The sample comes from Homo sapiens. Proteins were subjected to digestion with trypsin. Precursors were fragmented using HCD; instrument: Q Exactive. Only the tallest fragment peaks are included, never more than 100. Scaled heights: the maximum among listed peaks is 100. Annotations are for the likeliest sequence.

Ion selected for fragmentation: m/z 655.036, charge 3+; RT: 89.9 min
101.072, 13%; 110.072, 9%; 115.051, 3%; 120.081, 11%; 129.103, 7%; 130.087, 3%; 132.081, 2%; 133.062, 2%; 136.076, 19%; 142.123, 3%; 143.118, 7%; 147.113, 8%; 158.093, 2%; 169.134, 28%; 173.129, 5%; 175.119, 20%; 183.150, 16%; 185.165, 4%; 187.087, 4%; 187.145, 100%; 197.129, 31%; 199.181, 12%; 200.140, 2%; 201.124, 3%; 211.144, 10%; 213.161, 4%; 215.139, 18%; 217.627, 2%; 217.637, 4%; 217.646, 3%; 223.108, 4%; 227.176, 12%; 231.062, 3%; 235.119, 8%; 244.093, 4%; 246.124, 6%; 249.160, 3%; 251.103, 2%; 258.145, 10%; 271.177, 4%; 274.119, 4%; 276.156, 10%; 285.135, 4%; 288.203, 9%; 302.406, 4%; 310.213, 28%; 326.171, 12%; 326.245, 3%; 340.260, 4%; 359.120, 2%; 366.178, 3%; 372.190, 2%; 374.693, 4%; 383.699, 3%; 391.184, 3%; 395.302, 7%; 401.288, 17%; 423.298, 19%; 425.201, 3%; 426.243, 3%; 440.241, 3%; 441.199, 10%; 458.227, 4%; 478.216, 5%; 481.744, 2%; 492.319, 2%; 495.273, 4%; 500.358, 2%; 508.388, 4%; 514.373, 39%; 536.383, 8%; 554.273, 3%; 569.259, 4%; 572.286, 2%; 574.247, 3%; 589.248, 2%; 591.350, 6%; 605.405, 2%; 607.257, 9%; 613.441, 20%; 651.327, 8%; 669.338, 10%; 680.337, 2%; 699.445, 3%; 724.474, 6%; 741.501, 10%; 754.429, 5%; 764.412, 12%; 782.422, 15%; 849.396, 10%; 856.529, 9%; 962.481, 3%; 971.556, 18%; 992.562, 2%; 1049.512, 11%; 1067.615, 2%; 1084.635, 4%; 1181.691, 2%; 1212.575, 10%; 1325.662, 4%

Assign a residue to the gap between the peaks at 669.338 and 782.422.
A difference of 113.084 is observed; it matches leucine or isoleucine (L/I), residue mass 113.084.

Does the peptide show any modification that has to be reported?
No.

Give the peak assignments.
[(175.119, "y1 +R"), (288.203, "y2 +L"), (401.288, "y3 +L"), (514.373, "y4 +I"), (613.441, "y5 +V"), (741.501, "y6 +Q"), (856.529, "y7 +D"), (971.556, "y8 +D"), (1084.635, "y9 +L"), (1181.691, "y10 +P"), (591.350, "y10(2+)"), (211.144, "b2 +IP"), (495.273, "b4 +HF"), (669.338, "b6 +SS"), (782.422, "b7 +L"), (440.241, "b8(2+) +P"), (992.562, "b9 +L"), (158.093, "y1-NH3"), (271.177, "y2-NH3"), (724.474, "y6-NH3"), (1067.615, "y9-NH3"), (651.327, "b6-H2O"), (326.171, "b6-H2O(2+)"), (764.412, "b7-H2O"), (183.150, "a2"), (754.429, "a7"), (326.245, "int(VIL)"), (340.260, "int(ILL)"), (359.120, "int(DDQ)"), (441.199, "int(PLDD)"), (569.259, "int(PLDDQ)"), (101.072, "imm Q"), (110.072, "imm H"), (120.081, "imm F")]

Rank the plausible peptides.
IPHFSSLPLDDQVILLR
Est. probability: 90%

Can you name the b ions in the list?
b2, b4, b6, b7, b8 and b9.